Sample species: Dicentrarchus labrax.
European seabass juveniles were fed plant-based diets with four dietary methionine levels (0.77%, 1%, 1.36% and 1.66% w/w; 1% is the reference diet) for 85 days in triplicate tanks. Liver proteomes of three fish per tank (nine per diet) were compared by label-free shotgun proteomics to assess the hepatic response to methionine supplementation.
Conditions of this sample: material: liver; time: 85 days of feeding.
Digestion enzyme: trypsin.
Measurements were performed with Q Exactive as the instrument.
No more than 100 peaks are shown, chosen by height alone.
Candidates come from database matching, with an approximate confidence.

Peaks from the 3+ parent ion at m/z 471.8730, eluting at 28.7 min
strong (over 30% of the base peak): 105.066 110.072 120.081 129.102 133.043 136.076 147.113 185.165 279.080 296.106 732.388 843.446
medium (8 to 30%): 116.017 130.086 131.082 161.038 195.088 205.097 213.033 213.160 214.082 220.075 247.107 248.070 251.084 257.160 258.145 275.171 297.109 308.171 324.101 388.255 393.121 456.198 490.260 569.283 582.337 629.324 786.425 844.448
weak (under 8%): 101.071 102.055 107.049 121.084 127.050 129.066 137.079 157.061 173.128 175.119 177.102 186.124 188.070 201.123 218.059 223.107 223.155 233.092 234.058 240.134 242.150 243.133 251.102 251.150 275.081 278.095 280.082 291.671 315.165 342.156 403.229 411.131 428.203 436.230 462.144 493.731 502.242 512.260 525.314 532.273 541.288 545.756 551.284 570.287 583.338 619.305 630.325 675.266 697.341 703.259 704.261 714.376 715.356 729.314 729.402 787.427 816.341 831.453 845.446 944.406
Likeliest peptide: C(cam)YSC(cam)GGFGHIQK, probability 99%
Share of listed intensity explained: 62%
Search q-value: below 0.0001
Protein's organism: Dicentrarchus labrax
Residues the ladder does not order: C1-Y2
Assignments:
mz,ion
101.071,immonium Q
110.072,immonium H
120.081,immonium F
121.084,immonium F isotope
129.102,y(1)-18
130.086,y(1)-17
133.043,a(1)
136.076,immonium Y
137.079,immonium Y isotope
147.113,y(1)
177.102,internal GF-28
195.088,internal GH
205.097,internal GF
218.059,internal C(cam)G
220.075,internal SC(cam)-28
223.107,internal YS-28
223.155,internal HI-28
233.092,internal YS-18
242.150,internal IQ
248.070,internal SC(cam)
251.102,internal YS
251.150,internal HI
257.160,y(2)-18
258.145,y(2)-17
275.081,internal C(cam)GG
275.171,y(2)
291.671,y(5)(2+)
296.106,a(2)
297.109,a(2) isotope
308.171,internal GHI
324.101,b(2)
342.156,internal FGH
388.255,y(3)
393.121,b(3)-18
411.131,b(3)
436.230,internal GHIQ
493.731,y(9)-17(2+)
502.242,y(9)(2+)
525.314,y(4)
545.756,y(10)(2+)
582.337,y(5)
583.338,y(5) isotope
729.402,y(6)
786.425,y(7)
787.427,y(7) isotope
843.446,y(8)
844.448,y(8) isotope
845.446,y(8) 2nd isotope